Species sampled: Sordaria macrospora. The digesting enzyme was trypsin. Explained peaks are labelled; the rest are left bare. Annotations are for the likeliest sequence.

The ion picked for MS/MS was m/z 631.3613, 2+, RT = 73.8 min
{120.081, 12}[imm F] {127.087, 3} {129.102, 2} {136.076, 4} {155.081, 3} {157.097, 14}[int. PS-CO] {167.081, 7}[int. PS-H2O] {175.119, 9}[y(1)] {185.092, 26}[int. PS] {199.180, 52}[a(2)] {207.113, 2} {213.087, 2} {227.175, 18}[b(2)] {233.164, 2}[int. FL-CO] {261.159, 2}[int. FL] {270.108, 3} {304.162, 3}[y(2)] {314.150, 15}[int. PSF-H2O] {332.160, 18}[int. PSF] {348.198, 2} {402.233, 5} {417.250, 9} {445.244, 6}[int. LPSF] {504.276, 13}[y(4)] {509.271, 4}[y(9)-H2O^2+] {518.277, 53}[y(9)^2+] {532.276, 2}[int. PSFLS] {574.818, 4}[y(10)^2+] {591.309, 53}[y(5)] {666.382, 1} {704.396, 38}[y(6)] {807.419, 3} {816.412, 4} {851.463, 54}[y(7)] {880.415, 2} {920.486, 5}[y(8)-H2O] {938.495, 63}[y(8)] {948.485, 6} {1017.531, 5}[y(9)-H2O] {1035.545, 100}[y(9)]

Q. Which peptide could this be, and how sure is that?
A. ILPSFLSSLER (prob. 99%)

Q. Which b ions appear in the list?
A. b2.